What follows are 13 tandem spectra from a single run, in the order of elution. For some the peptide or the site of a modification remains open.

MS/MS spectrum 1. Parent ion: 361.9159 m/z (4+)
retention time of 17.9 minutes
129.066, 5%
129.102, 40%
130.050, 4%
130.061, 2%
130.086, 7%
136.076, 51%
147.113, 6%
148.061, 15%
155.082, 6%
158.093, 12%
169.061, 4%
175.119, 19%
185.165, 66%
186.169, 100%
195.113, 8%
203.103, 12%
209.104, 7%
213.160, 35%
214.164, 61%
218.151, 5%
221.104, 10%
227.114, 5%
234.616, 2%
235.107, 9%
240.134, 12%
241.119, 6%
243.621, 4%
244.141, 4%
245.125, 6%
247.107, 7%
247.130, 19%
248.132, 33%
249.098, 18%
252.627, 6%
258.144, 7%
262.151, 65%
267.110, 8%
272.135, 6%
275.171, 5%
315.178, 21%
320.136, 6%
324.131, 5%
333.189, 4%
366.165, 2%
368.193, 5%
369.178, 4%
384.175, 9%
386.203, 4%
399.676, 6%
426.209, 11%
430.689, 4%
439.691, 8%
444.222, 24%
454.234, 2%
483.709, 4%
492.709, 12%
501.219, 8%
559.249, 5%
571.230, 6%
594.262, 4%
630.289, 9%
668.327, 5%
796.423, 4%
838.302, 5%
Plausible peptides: not identified
Neutral mass: 1443.634 Da

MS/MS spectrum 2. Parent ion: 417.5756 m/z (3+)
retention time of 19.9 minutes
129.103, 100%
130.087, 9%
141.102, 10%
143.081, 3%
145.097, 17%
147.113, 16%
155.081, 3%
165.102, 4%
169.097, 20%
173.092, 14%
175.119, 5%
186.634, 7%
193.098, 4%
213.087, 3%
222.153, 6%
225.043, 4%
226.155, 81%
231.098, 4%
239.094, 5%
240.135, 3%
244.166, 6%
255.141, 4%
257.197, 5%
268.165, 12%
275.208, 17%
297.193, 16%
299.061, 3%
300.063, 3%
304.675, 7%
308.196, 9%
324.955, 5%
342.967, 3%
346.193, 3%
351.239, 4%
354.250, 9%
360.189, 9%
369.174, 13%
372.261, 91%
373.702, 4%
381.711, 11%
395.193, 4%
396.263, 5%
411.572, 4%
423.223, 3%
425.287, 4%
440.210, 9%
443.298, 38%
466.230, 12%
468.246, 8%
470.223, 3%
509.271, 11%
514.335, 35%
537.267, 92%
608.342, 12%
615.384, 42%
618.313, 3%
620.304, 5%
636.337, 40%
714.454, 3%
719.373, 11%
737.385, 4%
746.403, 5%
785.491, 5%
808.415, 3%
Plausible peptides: {"EE[Dehydrated]KPAVTAAPKK": "low, 45%", "E[Dehydrated]EKPAVTAAPKK": "low, 45%"}
Protein's organism: Homo sapiens
Neutral mass: 1249.705 Da
Peaks accounted for, taking the likeliest candidate: 129.10 y1-H2O; 130.09 y1-NH3; 141.10 int PA-CO; 143.08 int AA; 145.10 int TA-CO; 147.11 y1; 155.08 int TA-H2O; 169.10 int PA; 173.09 int TA; 186.63 y3++; 213.09 a2; 222.15 y4++; 226.16 int KP; 240.14 int E[Dehydrated]K; 257.20 y2-H2O; 268.17 int PAV; 275.21 y2; 297.19 int KPA; 308.20 y6++; 354.25 y3-H2O; 360.19 b7-H2O++; 369.17 b3; 372.26 y3; 396.26 int KPAV; 411.57 p-H2O+++; 425.29 y4-H2O; 443.30 y4; 466.23 b4; 509.27 a5; 514.34 y5; 537.27 b5; 608.34 a6; 615.38 y6; 636.34 b6; 714.45 y7; 719.37 b7-H2O; 737.39 b7; 785.49 y8; 808.42 b8

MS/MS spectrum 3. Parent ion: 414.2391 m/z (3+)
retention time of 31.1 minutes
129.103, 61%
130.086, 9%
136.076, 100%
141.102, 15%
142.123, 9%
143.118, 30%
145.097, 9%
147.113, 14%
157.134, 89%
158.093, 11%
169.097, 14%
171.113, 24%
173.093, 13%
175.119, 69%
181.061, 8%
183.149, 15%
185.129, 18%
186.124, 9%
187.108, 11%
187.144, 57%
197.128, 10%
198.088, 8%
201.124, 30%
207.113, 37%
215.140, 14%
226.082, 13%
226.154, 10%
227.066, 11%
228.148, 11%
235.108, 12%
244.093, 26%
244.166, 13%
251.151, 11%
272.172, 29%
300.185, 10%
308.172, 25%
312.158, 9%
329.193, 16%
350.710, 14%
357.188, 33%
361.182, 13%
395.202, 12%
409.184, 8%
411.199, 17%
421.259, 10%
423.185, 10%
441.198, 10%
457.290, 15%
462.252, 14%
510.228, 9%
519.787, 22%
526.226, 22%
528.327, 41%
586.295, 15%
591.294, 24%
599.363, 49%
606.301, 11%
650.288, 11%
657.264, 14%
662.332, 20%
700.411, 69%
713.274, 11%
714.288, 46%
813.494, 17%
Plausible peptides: {"ALQDITAAK[Carbamidomethyl]PR": "moderate, 75%", "something unlisted": "very low, 25%"}
Neutral mass: 1239.695 Da
Peaks accounted for: 157.13 a2; 158.09 y1-NH3; 175.12 y1; 185.13 b2; 272.17 y2; 300.19 y5++; 350.71 y6++; 457.29 y3; 519.79 y9-H2O++; 528.33 y4; 599.36 y5; 700.41 y6; 813.49 y7

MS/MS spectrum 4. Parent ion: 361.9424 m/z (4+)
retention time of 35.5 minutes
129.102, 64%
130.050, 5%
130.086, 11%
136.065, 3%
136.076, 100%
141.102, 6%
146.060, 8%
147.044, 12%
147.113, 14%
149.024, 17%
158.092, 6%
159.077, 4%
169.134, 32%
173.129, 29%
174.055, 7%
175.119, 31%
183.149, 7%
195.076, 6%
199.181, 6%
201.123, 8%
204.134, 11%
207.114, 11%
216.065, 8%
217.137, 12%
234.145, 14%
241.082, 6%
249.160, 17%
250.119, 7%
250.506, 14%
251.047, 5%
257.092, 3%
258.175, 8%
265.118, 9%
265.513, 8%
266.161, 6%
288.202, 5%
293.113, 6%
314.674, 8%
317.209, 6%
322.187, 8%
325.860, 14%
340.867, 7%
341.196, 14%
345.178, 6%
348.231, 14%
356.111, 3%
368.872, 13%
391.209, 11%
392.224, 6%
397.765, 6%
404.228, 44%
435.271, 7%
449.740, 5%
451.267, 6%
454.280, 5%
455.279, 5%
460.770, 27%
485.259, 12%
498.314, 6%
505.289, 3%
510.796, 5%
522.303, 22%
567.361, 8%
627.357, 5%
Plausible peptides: {"NYEEDVKLLH[Carbamidomethyl]K": "moderate, 75%", "something unlisted": "very low, 25%"}
Neutral mass: 1443.740 Da
Peaks accounted for: 129.10 y1-H2O; 130.09 y1-NH3; 136.08 Imm-Y; 147.11 y1; 250.12 a2; 265.51 y6+++; 341.20 y2; 348.23 y5++; 397.77 y6++; 454.28 y3; 455.28 y7++; 510.80 y8-H2O++; 567.36 y4

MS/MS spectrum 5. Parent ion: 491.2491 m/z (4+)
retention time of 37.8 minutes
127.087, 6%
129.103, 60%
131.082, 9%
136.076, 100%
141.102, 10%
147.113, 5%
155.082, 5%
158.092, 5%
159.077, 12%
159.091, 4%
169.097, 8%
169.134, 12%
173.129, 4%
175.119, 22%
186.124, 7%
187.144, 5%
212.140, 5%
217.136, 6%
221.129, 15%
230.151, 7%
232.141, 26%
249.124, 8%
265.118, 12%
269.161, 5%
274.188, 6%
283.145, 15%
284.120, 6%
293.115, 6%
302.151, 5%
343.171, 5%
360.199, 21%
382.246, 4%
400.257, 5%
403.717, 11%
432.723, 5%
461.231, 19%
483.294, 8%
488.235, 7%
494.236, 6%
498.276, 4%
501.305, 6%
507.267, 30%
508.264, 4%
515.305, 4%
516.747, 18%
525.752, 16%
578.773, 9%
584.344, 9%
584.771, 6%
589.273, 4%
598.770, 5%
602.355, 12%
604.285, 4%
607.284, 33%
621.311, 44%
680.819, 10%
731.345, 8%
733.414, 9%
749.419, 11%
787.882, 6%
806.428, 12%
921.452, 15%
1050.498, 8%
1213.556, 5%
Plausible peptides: no reliable match
Neutral mass: 1960.967 Da

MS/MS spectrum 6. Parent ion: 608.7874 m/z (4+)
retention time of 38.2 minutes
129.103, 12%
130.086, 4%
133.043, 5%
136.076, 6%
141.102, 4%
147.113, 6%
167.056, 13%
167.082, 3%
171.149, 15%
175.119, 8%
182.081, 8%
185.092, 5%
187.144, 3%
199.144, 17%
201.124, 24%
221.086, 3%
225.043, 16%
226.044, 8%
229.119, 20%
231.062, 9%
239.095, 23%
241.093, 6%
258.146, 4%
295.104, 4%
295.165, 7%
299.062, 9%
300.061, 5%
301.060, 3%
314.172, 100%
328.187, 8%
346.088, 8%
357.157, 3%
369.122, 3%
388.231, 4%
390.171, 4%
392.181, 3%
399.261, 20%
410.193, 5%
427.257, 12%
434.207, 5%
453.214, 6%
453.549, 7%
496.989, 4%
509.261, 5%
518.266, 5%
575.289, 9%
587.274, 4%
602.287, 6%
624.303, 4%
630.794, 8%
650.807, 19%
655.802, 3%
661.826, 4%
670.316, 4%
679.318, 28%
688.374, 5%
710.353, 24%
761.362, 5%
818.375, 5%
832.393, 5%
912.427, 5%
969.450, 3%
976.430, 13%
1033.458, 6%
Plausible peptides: {"KM[Oxidation]EIIDDDVPSFH[Carbamidomethyl]AHGYQEK": "very low, 15%", "KM[Oxidation]E[Carbamidomethyl]IIDDDVPSFHAHGYQEK": "very low, 5%", "something unlisted": "moderate, 80%"}
Neutral mass: 2431.120 Da
Peaks accounted for, taking the likeliest candidate: 129.10 y1-H2O; 130.09 y1-NH3; 136.08 Imm-Y; 147.11 y1; 258.15 y2-H2O; 453.21 y11+++; 453.55 y11+++ 13C; 518.27 b4; 587.27 y9++; 624.30 y5; 630.79 y10++; 670.32 y11-H2O++; 679.32 y11++; 761.36 y6; 832.39 y7; 912.43 b8-CH4SO; 976.43 b8

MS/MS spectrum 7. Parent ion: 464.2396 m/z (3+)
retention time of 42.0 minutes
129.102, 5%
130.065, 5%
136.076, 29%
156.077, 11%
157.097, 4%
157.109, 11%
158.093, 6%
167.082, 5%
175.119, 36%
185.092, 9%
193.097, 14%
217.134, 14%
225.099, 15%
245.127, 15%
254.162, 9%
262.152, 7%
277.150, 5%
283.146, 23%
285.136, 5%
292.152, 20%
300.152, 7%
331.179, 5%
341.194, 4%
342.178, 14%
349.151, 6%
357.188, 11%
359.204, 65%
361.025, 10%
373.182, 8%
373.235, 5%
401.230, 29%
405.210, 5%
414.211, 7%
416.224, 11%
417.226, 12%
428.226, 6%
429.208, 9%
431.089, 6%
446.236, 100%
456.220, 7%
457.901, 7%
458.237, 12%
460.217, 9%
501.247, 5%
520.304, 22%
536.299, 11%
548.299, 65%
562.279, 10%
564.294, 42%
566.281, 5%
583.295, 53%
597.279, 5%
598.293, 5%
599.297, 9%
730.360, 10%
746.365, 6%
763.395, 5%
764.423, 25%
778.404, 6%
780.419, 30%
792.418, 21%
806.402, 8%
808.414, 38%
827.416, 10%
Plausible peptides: no peptide assigned
Neutral mass: 1389.697 Da

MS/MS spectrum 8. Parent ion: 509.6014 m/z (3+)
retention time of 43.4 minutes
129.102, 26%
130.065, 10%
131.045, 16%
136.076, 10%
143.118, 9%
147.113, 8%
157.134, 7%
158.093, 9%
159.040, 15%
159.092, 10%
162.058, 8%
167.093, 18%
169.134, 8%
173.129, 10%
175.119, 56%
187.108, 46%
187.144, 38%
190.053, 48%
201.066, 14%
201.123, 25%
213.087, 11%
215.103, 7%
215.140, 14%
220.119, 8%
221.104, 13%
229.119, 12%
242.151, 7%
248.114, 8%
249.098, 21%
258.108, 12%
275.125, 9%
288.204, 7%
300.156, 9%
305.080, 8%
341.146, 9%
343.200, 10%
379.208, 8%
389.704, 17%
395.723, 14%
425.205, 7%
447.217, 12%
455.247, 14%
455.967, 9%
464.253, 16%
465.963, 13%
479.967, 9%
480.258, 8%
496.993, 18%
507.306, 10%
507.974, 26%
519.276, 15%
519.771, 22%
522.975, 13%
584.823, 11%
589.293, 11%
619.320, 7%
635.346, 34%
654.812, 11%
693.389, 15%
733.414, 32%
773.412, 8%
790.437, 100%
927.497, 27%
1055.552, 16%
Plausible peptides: {"EQITQH[Carbamidomethyl]IADLSSK": "very low, 15%", "EQITQHIAD[Carbamidomethyl]LSSK": "very low, 10%", "something unlisted": "moderate, 75%"}
Neutral mass: 1525.782 Da
Peaks accounted for, taking the likeliest candidate: 129.10 y1-H2O; 147.11 y1; 258.11 b2; 343.20 a3; 455.25 y8-H2O++; 464.25 y8++; 519.28 y9-H2O++; 519.77 y9-NH3++; 635.35 y11++; 733.41 y7; 927.50 y8; 1055.55 y9

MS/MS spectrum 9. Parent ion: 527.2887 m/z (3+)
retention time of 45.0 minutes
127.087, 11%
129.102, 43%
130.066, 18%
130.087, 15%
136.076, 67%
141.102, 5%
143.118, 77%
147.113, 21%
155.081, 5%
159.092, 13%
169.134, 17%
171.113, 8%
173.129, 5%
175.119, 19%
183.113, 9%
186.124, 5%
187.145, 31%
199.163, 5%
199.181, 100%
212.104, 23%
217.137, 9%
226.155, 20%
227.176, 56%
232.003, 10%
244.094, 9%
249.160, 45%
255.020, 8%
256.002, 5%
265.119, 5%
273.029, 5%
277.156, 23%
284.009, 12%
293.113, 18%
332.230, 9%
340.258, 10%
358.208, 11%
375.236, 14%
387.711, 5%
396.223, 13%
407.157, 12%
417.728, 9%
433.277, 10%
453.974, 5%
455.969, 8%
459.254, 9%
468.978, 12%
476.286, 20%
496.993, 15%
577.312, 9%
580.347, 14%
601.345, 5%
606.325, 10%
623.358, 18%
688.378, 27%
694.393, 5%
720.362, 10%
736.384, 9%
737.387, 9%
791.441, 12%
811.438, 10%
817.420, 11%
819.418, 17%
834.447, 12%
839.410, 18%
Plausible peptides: {"IILYENPNFTGK[Carbamyl]K": "high, 90%"}
Elemental formula: C73H114N18O21
Precursor mass error: +2.3 ppm
Share of listed intensity explained: 43%
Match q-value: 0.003
Protein's organism: Homo sapiens
Neutral mass: 1578.844 Da
Peaks accounted for: 129.10 y1-H2O; 130.09 y1-NH3; 136.08 Imm-Y; 147.11 y1; 199.18 a2; 227.18 b2; 340.26 b3; 358.21 y3-NH3; 375.24 y3; 407.16 int YEN; 417.73 y7++; 459.25 y4-NH3; 476.29 y4; 606.33 y5-NH3; 623.36 y5; 720.36 y6-NH3; 737.39 y6; 817.42 y7-NH3; 834.45 y7

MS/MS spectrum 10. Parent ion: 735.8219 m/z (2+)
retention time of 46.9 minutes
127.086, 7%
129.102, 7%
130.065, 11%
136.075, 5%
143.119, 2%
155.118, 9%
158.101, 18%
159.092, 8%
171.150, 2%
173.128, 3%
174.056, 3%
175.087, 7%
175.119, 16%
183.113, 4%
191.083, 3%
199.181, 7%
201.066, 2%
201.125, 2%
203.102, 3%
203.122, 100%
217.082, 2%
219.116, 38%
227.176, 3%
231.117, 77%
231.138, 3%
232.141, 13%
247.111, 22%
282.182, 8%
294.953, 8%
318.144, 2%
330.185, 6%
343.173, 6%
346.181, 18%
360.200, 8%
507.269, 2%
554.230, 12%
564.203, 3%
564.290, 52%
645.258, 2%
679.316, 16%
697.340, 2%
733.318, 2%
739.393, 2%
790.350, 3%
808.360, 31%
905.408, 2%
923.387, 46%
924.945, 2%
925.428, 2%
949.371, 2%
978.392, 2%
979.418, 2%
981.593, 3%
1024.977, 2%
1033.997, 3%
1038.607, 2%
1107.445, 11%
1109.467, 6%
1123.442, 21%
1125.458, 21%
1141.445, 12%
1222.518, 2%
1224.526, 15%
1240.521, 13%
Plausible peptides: {"MVVW[Dioxidation]DEDGFQGR": "high, 90%"}
Elemental formula: C63H91N17O22S
Precursor mass error: +3.2 ppm
Share of listed intensity explained: 58%
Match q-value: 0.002
Protein's organism: Homo sapiens
Neutral mass: 1469.629 Da
Peaks accounted for: 159.09 Imm-W; 175.12 y1; 203.12 a2; 231.12 b2; 232.14 y2; 318.14 int VW[Dioxidation]; 330.19 b3; 343.17 y3-NH3; 360.20 y3; 507.27 y4; 564.29 y5; 679.32 y6; 790.35 y7-H2O; 808.36 y7; 923.39 y8; 1123.44 y9-H2O; 1222.52 y10-H2O; 1240.52 y10

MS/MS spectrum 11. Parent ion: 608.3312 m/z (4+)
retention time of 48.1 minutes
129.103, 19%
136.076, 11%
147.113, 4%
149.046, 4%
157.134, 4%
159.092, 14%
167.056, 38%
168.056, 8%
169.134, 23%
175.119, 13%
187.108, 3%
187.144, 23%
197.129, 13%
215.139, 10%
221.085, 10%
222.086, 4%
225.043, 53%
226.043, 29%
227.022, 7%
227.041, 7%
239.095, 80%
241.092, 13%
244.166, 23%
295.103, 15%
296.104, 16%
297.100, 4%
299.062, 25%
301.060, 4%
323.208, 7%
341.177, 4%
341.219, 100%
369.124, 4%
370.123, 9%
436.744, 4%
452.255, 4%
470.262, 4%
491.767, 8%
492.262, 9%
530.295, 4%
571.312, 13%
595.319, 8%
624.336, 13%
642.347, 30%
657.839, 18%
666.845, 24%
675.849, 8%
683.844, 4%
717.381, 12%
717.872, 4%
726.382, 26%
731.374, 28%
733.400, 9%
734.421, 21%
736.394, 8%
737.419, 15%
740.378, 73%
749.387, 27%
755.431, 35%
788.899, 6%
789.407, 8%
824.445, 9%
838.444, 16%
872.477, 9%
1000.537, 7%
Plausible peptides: none found
Neutral mass: 2429.296 Da

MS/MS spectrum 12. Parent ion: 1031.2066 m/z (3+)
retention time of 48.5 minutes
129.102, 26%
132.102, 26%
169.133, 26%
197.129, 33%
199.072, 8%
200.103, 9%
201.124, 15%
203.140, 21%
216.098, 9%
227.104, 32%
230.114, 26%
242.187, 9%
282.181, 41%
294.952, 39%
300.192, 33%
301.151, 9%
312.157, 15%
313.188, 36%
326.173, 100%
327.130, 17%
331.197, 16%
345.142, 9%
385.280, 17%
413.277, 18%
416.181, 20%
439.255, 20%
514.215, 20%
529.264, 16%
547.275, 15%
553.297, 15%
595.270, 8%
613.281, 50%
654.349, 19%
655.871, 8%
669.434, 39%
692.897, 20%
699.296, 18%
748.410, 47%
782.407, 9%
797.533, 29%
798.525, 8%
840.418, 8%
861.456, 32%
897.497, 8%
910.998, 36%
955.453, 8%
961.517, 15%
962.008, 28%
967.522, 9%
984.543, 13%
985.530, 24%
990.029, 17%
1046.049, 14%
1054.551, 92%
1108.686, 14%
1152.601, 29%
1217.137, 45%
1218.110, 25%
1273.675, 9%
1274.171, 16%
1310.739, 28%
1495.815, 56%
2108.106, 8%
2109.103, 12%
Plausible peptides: {"LSVLKGAKPDVSN[Deamidated]GQPEVTGEPVELNTQAL": "high, 90%"}
Elemental formula: C134H223N35O48
Precursor mass error: -3.4 ppm
Share of listed intensity explained: 80%
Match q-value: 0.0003
Protein's organism: Homo sapiens
Neutral mass: 3090.598 Da
Peaks accounted for: 132.10 y1; 169.13 int PV-CO; 197.13 int PV; 200.10 int QA; 201.12 b2; 203.14 y2; 216.10 int NT; 227.10 int PE; 230.11 int TQ; 242.19 int LK; 282.18 b3-H2O; 300.19 b3; 301.15 int TQA; 312.16 int PDV; 313.19 y3-H2O; 326.17 int PEV; 331.20 y3; 385.28 a4; 413.28 b4; 439.26 int PVEL; 514.22 int PDVSN[Deamidated]; 529.26 y5-NH3; 553.30 int PVELN; 613.28 int PEVTGE; 654.35 int PVELNT; 655.87 b13++; 669.43 b7; 748.41 b15++; 797.53 b8; 861.46 b17++; 911.00 b18++; 961.52 b19++; 967.52 y9-NH3; 984.54 y9; 990.03 b20++; 1046.05 b21-NH3++; 1054.55 b21++; 1108.69 b11; 1152.60 b23++; 1217.14 b24++; 1273.68 b25++; 1274.17 b25++ 13C; 1310.74 b13; 1495.82 b15; 2108.11 b21; 2109.10 b21 13C

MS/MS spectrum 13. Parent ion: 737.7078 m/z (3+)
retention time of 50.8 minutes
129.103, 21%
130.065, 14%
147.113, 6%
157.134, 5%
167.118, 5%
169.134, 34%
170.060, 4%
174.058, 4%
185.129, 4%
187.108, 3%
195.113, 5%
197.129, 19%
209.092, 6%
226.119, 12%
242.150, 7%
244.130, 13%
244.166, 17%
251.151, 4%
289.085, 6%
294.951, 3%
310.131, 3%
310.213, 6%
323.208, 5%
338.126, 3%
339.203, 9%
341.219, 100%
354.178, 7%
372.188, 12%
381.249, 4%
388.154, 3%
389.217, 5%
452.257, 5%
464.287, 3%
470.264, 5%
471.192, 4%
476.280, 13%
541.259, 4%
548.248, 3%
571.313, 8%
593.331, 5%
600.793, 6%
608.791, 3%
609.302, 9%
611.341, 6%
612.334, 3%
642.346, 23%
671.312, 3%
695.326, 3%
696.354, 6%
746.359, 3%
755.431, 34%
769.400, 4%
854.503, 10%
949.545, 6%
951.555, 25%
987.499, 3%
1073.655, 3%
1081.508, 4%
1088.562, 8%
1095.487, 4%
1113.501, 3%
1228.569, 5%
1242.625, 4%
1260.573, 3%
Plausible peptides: {"DKQW[Dioxidation]HLEGSFPVLATEPPK": "low, 40%", "something unlisted": "low, 60%"}
Neutral mass: 2210.102 Da
Peaks accounted for: 129.10 y1-H2O; 147.11 y1; 157.13 int LA-CO; 167.12 int PP-CO; 169.13 int PV-CO; 185.13 int LA; 195.11 int PP; 197.13 int PV; 226.12 b2-H2O; 244.13 b2; 244.17 y2; 251.15 int HL; 310.21 int PVL; 323.21 y3-H2O; 341.22 y3; 354.18 b3-H2O; 372.19 b3; 381.25 int PVLA; 470.26 y4; 476.28 y9++; 548.25 b9-H2O++; 571.31 y5; 593.33 y11++; 611.34 int PVLATE; 642.35 y6; 755.43 y7; 854.50 y8; 951.56 y9; 1095.49 b9-H2O; 1113.50 b9; 1260.57 b10

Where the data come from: The material is from Homo sapiens. Lens regions homogenized and split into water-soluble, urea-soluble and urea-insoluble fractions; reduced, alkylated, trypsin-digested, STAGE-tip cleaned; nanoLC C18 90-min gradient, Q Exactive Plus, data-dependent HCD MS/MS. Conditions of this sample: material: lens fiber cells; extract: urea-insoluble fraction; lens region: cortex. Peptides were produced with trypsin as the protease. Fragmentation used: HCD.